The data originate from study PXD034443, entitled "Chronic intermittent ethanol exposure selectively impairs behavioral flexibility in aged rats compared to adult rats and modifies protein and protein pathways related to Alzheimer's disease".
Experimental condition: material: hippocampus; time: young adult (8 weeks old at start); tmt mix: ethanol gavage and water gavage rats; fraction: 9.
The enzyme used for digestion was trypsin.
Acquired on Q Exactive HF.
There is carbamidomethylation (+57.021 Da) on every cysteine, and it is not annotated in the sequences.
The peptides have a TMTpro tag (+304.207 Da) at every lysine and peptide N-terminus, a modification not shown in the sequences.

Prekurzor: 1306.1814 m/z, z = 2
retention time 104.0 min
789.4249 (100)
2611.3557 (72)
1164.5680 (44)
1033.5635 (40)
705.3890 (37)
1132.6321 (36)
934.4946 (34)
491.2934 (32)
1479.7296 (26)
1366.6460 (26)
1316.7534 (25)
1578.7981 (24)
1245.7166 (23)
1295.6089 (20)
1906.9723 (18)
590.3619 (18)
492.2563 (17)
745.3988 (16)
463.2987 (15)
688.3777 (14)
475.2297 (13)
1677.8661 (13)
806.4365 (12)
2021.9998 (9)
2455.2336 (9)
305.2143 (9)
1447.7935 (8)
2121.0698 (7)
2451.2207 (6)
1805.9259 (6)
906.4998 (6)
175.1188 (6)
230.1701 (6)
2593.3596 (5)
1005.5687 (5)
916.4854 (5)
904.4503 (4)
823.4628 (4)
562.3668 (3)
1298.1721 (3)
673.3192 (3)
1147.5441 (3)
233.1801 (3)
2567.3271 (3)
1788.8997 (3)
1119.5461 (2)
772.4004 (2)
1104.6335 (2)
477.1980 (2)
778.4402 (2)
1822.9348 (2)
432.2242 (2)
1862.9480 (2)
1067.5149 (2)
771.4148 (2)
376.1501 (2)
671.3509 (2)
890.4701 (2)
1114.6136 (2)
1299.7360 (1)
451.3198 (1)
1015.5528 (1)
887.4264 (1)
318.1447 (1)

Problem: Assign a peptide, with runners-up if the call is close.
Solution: WVDTQVVLAMPYDTPVPGYR
How sure: almost certain

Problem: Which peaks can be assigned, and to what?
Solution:
175.1188  y1
305.2143  whole tag
318.1447  internal PGY
376.1501  internal PYD
463.2987  a1
475.2297  y4-NH3
477.1980  internal PYDT
491.2934  b1
492.2563  y4
562.3668  a2
590.3619  b2
671.3509  y6-NH3
673.3192  internal PYDTPV
688.3777  y6
705.3890  b3
771.4148  y7-H2O
772.4004  y7-NH3
778.4402  a4
789.4249  y7
806.4365  b4
887.4264  y8-NH3
904.4503  y8
906.4998  a5
916.4854  b5-H2O
934.4946  b5
1005.5687  a6
1015.5528  b6-H2O
1033.5635  b6
1067.5149  y9
1104.6335  a7
1114.6136  b7-H2O
1132.6321  b7
1147.5441  y10-NH3
1164.5680  y10
1245.7166  b8
1295.6089  y11
1299.7360  b9-NH3
1316.7534  b9
1366.6460  y12
1447.7935  b10
1479.7296  y13
1578.7981  y14
1677.8661  y15
1788.8997  y16-NH3
1805.9259  y16
1822.9348  b13
1906.9723  y17
2021.9998  y18
2121.0698  y19
2611.3557  precursor

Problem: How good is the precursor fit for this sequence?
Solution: The theoretical m/z is 1306.1811, which gives an error of +0.2 ppm.

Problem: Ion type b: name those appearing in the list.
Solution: b1, b2, b3, b4, b5, b6, b7, b8, b9, b10 and b13.

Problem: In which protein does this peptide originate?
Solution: Glycogen phosphorylase, muscle form (Pygm, P09812), residues 216 to 235; the same sequence is also encoded elsewhere (other genes: 1).

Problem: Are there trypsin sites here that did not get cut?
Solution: It has none.